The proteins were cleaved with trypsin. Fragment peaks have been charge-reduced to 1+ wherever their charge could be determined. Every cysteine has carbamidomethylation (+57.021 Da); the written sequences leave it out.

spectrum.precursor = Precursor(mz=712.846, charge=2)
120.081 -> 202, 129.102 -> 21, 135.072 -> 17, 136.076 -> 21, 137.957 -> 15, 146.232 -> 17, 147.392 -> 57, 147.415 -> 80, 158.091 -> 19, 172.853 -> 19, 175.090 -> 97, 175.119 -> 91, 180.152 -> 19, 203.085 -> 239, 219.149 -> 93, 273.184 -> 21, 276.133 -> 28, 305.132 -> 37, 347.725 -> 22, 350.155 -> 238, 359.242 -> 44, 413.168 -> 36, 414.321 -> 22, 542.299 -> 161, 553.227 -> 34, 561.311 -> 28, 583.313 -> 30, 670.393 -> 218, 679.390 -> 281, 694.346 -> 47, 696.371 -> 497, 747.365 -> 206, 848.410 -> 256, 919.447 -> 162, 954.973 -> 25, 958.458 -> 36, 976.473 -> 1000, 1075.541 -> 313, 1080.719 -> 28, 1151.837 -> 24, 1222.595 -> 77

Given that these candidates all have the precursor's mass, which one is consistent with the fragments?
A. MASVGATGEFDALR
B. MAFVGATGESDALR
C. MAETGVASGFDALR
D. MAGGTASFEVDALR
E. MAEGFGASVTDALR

B fits best.

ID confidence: 99%
Fragment ions: 175.119 y1+ | 359.242 y3+ | 747.365 y7+ | 848.410 y8+ | 919.447 y9+ | 976.473 y10+ | 1075.541 y11+ | 1222.595 y12+ | 203.085 b2+ | 350.155 b3+ | 158.091 y1-NH3+ | 958.458 y10-H2O+ | 175.090 a2+ | 120.081 Imm-F